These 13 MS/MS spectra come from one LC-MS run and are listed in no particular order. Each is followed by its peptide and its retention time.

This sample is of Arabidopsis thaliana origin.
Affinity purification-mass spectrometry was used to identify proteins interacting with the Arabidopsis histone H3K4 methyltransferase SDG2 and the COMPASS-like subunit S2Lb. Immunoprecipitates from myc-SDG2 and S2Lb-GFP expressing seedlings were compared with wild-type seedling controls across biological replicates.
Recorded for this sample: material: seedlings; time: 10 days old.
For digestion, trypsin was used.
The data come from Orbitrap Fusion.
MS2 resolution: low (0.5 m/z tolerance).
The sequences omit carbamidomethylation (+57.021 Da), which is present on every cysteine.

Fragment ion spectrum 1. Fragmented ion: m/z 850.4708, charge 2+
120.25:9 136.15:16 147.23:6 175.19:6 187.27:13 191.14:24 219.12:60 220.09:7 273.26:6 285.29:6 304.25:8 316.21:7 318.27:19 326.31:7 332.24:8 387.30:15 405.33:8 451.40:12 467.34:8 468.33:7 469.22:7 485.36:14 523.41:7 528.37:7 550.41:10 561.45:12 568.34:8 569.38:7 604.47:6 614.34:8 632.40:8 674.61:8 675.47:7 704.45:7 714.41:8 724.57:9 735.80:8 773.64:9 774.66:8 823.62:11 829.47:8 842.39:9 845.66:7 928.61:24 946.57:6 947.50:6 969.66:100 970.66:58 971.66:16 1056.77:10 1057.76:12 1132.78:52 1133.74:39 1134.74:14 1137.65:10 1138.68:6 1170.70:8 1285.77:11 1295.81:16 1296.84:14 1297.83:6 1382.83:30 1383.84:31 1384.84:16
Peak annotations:
- 147.23: y_1 +K
- 561.45: y_5
- 674.61: y_6 +I
- 773.64: y_7 +V
- 969.66: y_9 +PV
- 485.36: y_9++
- 1132.78: y_10 +Y
- 1295.81: y_11 +Y
- 1382.83: y_12 +S
- 219.12: b_2 +AF
- 318.27: b_3 +V
- 405.33: b_4 +S
- 568.34: b_5 +Y
- 387.30: b_4-H2O
- 550.41: b_5-H2O
- 714.41: b_6-NH3
- 191.14: a_2
- 120.25: imm F
- 136.15: imm Y
- 970.66: y_9 isotope
- 1133.74: y_10 isotope
- 1296.84: y_11 isotope
- 1383.84: y_12 isotope
Possible peptides: {"AFVSYYPVVISEVVK": "very strong, 99%"}
Eluted at 87.8 min

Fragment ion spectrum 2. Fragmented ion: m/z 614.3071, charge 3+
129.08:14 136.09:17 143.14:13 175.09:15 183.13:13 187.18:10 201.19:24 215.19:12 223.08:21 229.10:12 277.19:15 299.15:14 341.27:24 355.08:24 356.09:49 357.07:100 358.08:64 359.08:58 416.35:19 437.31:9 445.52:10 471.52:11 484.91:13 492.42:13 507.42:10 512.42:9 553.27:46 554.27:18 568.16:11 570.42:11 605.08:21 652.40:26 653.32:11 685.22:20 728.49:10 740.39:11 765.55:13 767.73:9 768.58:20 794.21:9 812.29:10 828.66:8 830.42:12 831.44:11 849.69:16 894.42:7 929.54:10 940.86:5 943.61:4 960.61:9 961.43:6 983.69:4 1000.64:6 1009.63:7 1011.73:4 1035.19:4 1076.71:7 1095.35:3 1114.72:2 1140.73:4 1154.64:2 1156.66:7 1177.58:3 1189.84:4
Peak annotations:
- 175.09: y_1 +R
- 553.27: y_4 +YSQ
- 277.19: y_4++
- 652.40: y_5 +V
- 765.55: y_6 +L
- 894.42: y_7 +E
- 1009.63: y_8 +D
- 1156.66: y_9 +F
- 229.10: b_2 +DI
- 685.22: b_6
- 1076.71: b_9 +FDE
- 201.19: a_2
- 136.09: imm Y
- 653.32: y_5 isotope
Possible peptides: {"DISQQIFDELVYSQR": "very strong, 99%"}
Eluted at 106.1 min

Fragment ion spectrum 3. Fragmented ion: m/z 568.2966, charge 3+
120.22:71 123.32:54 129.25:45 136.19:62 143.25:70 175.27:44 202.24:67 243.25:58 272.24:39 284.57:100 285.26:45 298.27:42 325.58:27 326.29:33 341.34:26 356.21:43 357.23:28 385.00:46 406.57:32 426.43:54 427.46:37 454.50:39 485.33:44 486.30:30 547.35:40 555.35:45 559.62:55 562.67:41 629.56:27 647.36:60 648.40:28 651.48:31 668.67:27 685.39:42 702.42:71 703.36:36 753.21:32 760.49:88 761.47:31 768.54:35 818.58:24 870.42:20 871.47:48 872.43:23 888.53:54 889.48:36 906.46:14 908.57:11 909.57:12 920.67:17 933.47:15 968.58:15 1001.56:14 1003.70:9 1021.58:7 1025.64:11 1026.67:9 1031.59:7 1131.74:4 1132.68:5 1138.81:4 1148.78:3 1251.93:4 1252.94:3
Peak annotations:
- 647.36: y_5
- 760.49: y_6 +L
- 888.53: y_7 +Q
- 1001.56: y_8 +L
- 1148.78: y_9 +F
- 243.25: b_2 +NQ
- 356.21: b_3 +I
- 555.35: b_5 +AQ
- 702.42: b_6 +F
- 1131.74: y_9-NH3
- 685.39: b_6-NH3
- 562.67: precursor-H2O+++
- 120.22: imm F
- 648.40: y_5 isotope
- 703.36: b_6 isotope
- 761.47: y_6 isotope
- 889.48: y_7 isotope
Possible peptides: {"NQIAQFLQLDQEQK": "very strong, 99%"}
Eluted at 68.1 min

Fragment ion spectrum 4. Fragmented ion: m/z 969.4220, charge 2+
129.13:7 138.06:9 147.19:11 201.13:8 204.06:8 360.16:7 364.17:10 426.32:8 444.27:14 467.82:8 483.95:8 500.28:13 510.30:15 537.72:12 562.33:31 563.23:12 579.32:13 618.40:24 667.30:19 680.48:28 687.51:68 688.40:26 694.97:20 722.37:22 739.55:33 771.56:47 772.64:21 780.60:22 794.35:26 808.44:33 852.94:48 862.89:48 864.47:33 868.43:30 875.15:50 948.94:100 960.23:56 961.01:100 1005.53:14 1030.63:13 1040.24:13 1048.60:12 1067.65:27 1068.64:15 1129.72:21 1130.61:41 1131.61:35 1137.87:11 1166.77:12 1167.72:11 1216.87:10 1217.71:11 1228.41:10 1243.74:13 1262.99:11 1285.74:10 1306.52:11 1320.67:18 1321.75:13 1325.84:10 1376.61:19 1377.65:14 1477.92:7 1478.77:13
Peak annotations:
- 147.19: y_1 +K
- 204.06: y_2 +G
- 364.17: y_3 +C
- 562.33: y_5 +PT
- 722.37: y_6 +C
- 1130.61: y_10
- 1243.74: y_11 +I
- 1477.92: y_13 +PH
- 739.55: y_13++
- 808.44: b_7
- 1376.61: b_12
- 129.13: y_1-H2O
- 875.15: y_15-H2O++
- 444.27: b_4-NH3
- 667.30: a_6
- 960.23: precursor-H2O++
- 563.23: y_5 isotope
- 1131.61: y_10 isotope
- 1377.65: b_12 isotope
Possible peptides: {"GNECPHIHGTICPTCGK": "very strong, 98%"}
Eluted at 20.4 min

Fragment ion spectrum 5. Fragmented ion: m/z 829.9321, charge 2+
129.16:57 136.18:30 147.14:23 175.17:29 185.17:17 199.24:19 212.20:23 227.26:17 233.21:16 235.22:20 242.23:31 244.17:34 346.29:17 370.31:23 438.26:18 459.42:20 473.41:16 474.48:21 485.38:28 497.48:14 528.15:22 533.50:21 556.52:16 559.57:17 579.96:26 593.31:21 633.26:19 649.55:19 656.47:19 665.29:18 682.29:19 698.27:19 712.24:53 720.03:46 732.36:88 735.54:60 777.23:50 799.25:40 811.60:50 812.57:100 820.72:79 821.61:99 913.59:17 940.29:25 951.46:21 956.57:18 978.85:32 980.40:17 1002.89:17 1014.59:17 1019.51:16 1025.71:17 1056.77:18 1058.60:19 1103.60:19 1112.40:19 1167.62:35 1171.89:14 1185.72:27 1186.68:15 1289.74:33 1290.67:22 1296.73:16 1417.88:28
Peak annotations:
- 175.17: y_1 +R
- 474.48: y_4 +IVS
- 1103.60: y_9
- 1289.74: y_11 +GE
- 1417.88: y_12 +Q
- 242.23: b_2 +KL
- 370.31: b_3 +Q
- 556.52: b_5 +GE
- 1056.77: b_9
- 1185.72: b_10 +E
- 956.57: y_8-H2O
- 1167.62: b_10-H2O
- 820.72: precursor-H2O++
- 1186.68: b_10 isotope
- 1290.67: y_11 isotope
Possible peptides: {"KLQGEEEELEIVSR": "very strong, 98%"}
Eluted at 39.0 min

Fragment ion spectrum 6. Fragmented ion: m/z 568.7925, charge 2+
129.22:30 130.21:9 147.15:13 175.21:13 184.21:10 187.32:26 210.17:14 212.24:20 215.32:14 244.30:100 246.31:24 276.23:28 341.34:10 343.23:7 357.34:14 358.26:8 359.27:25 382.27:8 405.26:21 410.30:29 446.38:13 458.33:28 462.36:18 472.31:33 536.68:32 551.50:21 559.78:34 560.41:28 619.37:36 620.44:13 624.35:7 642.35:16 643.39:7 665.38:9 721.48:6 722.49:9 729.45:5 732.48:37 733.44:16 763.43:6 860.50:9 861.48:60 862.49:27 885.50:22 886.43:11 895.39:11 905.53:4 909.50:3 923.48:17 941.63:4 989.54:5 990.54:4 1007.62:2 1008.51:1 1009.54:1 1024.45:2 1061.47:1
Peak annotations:
- 175.21: y_1 +R
- 246.31: y_2 +A
- 472.31: y_4 +PE
- 619.37: y_5 +F
- 732.48: y_6 +I
- 861.48: y_7 +E
- 989.54: y_8 +K
- 276.23: b_2 +M[+15.9949]K
- 405.26: b_3 +E
- 665.38: b_5 +IF
- 446.38: b_7++ +PE
- 357.34: y_3-H2O
- 559.78: precursor-H2O++
- 620.44: y_5 isotope
- 733.44: y_6 isotope
- 862.49: y_7 isotope
- 990.54: y_8 isotope
Possible peptides: {"M[+15.9949]KEIFPEAR": "very strong, 99%"}
Eluted at 23.1 min

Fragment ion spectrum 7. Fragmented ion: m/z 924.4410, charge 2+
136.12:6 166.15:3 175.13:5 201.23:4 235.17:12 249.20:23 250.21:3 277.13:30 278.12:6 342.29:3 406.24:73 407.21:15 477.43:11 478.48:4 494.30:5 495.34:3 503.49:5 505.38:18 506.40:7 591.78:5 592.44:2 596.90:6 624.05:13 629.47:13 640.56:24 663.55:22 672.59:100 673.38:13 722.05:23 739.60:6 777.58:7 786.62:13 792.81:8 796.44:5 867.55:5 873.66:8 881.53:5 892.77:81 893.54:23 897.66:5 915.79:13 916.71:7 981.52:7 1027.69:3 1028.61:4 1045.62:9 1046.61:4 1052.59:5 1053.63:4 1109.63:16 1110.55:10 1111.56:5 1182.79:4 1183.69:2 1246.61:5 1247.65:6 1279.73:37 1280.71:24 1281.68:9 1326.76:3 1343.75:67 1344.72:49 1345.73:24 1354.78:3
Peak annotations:
- 175.13: y_1 +R
- 494.30: y_4 +ATM[+15.9949]
- 981.52: y_8
- 1052.59: y_9 +A
- 1109.63: y_10 +G
- 1246.61: y_11 +H
- 624.05: y_11++
- 1343.75: y_12 +P
- 672.59: y_12++
- 722.05: y_13++ +V
- 786.62: y_14++ +E
- 277.13: b_2 +YI
- 406.24: b_3 +E
- 505.38: b_4 +V
- 739.60: b_6 +PH
- 796.44: b_7 +G
- 867.55: b_8 +A
- 1354.78: b_12
- 663.55: y_12-H2O++
- 249.20: a_2
- 477.43: a_4
- 915.79: precursor-H2O++
- 407.21: b_3 isotope
- 506.40: b_4 isotope
- 1053.63: y_9 isotope
- 1110.55: y_10 isotope
- 1344.72: y_12 isotope
Possible peptides: {"YIEVPHGATWAEATM[+15.9949]R": "very strong, 99%"}
Eluted at 46.5 min

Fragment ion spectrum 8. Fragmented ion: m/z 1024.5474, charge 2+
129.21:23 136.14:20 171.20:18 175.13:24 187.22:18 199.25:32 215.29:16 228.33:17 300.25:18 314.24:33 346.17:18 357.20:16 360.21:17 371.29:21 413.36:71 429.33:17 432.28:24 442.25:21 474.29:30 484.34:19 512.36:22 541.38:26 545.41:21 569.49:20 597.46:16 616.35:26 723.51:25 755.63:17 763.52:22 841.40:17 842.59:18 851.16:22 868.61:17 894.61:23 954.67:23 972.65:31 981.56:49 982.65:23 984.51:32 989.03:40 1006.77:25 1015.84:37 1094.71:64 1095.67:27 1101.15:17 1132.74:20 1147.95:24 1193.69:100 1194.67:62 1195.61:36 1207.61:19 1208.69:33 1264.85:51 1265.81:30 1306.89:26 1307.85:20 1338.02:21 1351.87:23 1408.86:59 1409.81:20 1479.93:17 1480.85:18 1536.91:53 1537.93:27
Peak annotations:
- 474.29: y_5
- 545.41: y_6 +A
- 616.35: y_7 +A
- 763.52: y_8 +F
- 894.61: y_9 +M
- 981.56: y_10 +S
- 1094.71: y_11 +L
- 1207.61: y_12 +I
- 1264.85: y_13 +G
- 1351.87: y_14 +S
- 1408.86: y_15 +G
- 1479.93: y_16 +A
- 1536.91: y_17 +G
- 199.25: b_2 +VV
- 413.36: b_4 +VD
- 512.36: b_5 +V
- 569.49: b_6 +G
- 841.40: b_10
- 954.67: b_11 +I
- 129.21: y_1-H2O
- 171.20: a_2
- 484.34: a_5
- 541.38: a_6
- 1015.84: precursor-H2O++
- 982.65: y_10 isotope
- 1095.67: y_11 isotope
- 1265.81: y_13 isotope
- 1409.81: y_15 isotope
- 1480.85: y_16 isotope
- 1537.93: y_17 isotope
Possible peptides: {"VVVDVGAGSGILSMFAAQAGAK": "very strong, 99%"}
Eluted at 98.7 min

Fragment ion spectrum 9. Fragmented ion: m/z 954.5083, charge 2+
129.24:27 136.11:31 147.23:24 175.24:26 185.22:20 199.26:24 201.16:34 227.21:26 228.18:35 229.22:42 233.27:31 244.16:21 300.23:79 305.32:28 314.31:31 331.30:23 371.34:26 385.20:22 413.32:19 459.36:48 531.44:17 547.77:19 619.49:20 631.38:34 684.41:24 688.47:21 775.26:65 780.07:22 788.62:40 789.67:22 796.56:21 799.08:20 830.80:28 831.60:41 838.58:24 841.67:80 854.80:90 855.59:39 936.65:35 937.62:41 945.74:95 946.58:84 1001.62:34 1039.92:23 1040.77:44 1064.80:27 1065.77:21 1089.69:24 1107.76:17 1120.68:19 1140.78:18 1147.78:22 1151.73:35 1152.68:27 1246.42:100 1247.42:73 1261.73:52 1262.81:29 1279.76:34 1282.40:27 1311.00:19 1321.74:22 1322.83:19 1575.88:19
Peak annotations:
- 147.23: y_1 +K
- 305.32: y_3 +AS
- 838.58: y_7
- 1064.80: y_9 +LI
- 1151.73: y_10 +S
- 1321.74: y_12 +GI
- 841.67: y_16++
- 227.21: b_2 +LL
- 314.31: b_3 +S
- 371.34: b_4 +G
- 129.24: y_1-H2O
- 199.26: a_2
- 1575.88: a_15
- 945.74: precursor-H2O++
- 1065.77: y_9 isotope
- 1152.68: y_10 isotope
- 1322.83: y_12 isotope
Possible peptides: {"LLSGESGISLIDRFDASK": "very strong, 99%"}
Eluted at 69.3 min

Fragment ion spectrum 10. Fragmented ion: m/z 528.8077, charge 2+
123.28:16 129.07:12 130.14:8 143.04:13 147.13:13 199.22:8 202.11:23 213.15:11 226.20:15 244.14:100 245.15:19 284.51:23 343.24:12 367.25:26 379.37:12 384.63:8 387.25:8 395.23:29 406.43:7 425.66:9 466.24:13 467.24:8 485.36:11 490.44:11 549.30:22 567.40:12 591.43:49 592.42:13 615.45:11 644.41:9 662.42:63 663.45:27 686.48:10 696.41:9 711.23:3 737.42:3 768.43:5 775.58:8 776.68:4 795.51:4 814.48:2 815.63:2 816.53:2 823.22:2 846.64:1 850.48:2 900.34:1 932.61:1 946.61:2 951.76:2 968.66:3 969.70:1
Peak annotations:
- 147.13: y_1 +K
- 244.14: y_2 +P
- 343.24: y_3 +V
- 490.44: y_4 +F
- 591.43: y_5 +T
- 662.42: y_6 +A
- 775.58: y_7 +L
- 395.23: b_4
- 466.24: b_5 +A
- 567.40: b_6 +T
- 129.07: y_1-H2O
- 226.20: y_2-H2O
- 644.41: y_6-H2O
- 379.37: y_7-H2O++
- 549.30: b_6-H2O
- 696.41: b_7-H2O
- 795.51: b_8-H2O
- 367.25: a_4
- 592.42: y_5 isotope
- 663.45: y_6 isotope
- 776.68: y_7 isotope
Possible peptides: {"[-17.0265]-QGLLATFVPK": "very strong, 99%"}
Eluted at 98.5 min

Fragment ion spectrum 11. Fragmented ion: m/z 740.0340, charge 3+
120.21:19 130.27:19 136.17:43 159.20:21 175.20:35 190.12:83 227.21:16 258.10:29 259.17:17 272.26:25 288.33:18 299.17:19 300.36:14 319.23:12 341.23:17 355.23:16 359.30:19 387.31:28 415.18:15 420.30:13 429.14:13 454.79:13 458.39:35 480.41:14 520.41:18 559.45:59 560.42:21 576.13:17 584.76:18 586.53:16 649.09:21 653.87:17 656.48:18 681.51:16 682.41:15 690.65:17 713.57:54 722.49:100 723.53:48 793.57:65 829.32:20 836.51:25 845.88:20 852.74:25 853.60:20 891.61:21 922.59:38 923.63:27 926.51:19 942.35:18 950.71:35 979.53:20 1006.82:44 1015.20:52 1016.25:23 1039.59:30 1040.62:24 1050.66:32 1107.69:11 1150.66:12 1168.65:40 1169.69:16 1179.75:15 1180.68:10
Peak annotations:
- 175.20: y_1 +R
- 288.33: y_2 +L
- 387.31: y_3 +V
- 458.39: y_4 +A
- 559.45: y_5 +T
- 722.49: y_6 +Y
- 793.57: y_7 +A
- 922.59: y_8 +E
- 1050.66: y_9 +Q
- 1179.75: y_10 +E
- 950.71: y_16++
- 1015.20: y_17++ +E
- 190.12: b_1 +[+42.0106]-M[+15.9949]
- 319.23: b_2 +E
- 420.30: b_3 +T
- 926.51: b_7
- 1039.59: b_8 +L
- 1168.65: b_9 +E
- 584.76: b_9++
- 649.09: b_10++ +Q
- 713.57: b_11++ +E
- 520.41: b_8++ or y_13+++
- 136.17: imm Y
- 560.42: y_5 isotope
- 723.53: y_6 isotope
- 923.63: y_8 isotope
- 1040.62: b_8 isotope
- 1169.69: b_9 isotope
- 1180.68: y_10 isotope
Possible peptides: {"[+42.0106]-M[+15.9949]ETQIHQLEQEAYTAVLR": "very strong, 99%"}
Eluted at 88.0 min

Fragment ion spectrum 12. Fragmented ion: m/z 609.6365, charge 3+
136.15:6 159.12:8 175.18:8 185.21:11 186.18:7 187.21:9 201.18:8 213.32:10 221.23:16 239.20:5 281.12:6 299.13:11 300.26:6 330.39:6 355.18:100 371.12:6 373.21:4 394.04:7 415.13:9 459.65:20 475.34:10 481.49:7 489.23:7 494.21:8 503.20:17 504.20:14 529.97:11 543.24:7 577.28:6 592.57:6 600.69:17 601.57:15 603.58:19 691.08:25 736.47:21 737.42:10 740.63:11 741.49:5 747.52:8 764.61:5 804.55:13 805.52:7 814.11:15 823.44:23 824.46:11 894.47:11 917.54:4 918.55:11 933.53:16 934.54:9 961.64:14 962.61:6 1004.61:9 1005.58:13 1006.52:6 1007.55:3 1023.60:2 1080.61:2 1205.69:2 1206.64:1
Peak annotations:
- 175.18: y_1 +R
- 475.34: y_3 +WN
- 736.47: y_6 +GGF
- 823.44: y_7 +S
- 894.47: y_8 +A
- 1023.60: y_9 +E
- 1080.61: y_10 +G
- 747.52: b_7
- 804.55: b_8 +G
- 933.53: b_9 +E
- 1004.61: b_10 +A
- 1205.69: b_13 +SGG
- 503.20: b_10++ or y_9-H2O++
- 603.58: b_13++ or b_5
- 159.12: imm W
- 737.42: y_6 isotope
- 824.46: y_7 isotope
- 934.54: b_9 isotope
Possible peptides: {"RLSFVGSGEASGGFWNR": "very strong, 99%"}
Eluted at 54.2 min

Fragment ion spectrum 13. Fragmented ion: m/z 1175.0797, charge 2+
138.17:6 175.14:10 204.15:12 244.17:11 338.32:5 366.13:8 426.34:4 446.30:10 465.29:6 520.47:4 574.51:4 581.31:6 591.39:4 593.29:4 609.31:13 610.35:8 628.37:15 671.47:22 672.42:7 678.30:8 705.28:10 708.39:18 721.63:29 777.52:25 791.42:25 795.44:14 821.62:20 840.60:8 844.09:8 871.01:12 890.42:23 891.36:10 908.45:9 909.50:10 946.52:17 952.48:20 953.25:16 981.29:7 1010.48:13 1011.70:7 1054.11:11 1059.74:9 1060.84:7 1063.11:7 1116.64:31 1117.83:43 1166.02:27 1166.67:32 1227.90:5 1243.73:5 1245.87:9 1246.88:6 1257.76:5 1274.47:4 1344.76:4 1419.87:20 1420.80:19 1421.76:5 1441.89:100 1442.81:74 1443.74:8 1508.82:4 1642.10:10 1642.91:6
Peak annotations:
- 175.14: y_1 +R
- 338.32: y_2 +Y
- 574.51: y_4 +VH
- 671.47: y_5 +P
- 1059.74: y_8 +PYK
- 1116.64: y_9 +G
- 1245.87: y_10 +E
- 1344.76: y_11 +V
- 1441.89: y_12 +P
- 721.63: y_12++
- 1642.10: y_14 +SI
- 821.62: y_14++
- 871.01: y_15++ +V
- 952.48: y_16++ +Y
- 1117.83: y_19++ +QSD
- 244.17: b_2 +DQ
- 446.30: b_4 +SD
- 609.31: b_5 +Y
- 708.39: b_6 +V
- 795.44: b_7 +S
- 908.45: b_8 +I
- 591.39: b_5-H2O
- 777.52: b_7-H2O
- 890.42: b_8-H2O
- 581.31: a_5
- 1166.02: precursor-H2O++
- 672.42: y_5 isotope
- 891.36: b_8-H2O isotope
- 1060.84: y_8 isotope
- 1246.88: y_10 isotope
- 1442.81: y_12 isotope
- 1642.91: y_14 isotope
Possible peptides: {"DQSDYVSIPVEGPYKPVHYR": "very strong, 99%"}
Eluted at 53.9 min